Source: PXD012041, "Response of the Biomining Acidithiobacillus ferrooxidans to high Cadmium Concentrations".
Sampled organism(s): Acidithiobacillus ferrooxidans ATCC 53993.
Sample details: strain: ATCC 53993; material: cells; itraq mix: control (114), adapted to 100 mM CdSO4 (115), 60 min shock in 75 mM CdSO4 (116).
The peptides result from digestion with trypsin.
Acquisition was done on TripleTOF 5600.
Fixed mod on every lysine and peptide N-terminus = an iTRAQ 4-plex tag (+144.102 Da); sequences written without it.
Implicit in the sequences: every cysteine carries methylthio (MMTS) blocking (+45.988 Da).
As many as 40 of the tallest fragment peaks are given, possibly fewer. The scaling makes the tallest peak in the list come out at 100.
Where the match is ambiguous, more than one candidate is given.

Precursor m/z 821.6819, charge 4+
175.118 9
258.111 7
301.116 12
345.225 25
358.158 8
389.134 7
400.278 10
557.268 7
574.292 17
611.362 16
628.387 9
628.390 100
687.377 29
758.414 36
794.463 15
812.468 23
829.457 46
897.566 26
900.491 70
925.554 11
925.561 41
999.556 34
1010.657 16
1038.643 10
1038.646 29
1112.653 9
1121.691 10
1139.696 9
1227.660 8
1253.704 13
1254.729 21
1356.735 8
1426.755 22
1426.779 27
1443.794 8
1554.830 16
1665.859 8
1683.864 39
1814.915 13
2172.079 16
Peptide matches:
1. VRIDPSLLTDGDQEMLEDLVAAAINDAVR 99%
PTMs: only the fixed ones
Chemical formula: C137[13C]3H235N38[15N]O49S
Theoretical neutral mass: 3282.6888 Da
Precursor error: +3.0 ppm
Order taken from the database: V1-R2, I3-D4, P5-S6, G11-D12, N25-D26, A27-V28
Fragment matches: 175.12: y1 | 345.23: y3 | 574.29: y5 | 687.38: y6 | 758.41: y7 | 829.46: y8 | 900.49: y9 | 999.56: y10 | 1112.65: y11 | 1227.66: y12 | 1356.74: y13 | 400.28: b2 | 628.39: b4 | 812.47: b6 | 925.56: b7 | 1038.64: b8 | 1139.70: b9 | 1254.73: b10 | 1426.76: b12 | 1554.83: b13 | 1683.86: b14 | 1814.92: b15 | 2172.08: b18 | 557.27: y5-NH3 | 611.36: b4-NH3 | 794.46: b6-H2O | 1121.69: b9-H2O | 1665.86: b14-H2O | 897.57: a7 | 258.11: int QE | 301.12: int GDQ | 358.16: int LED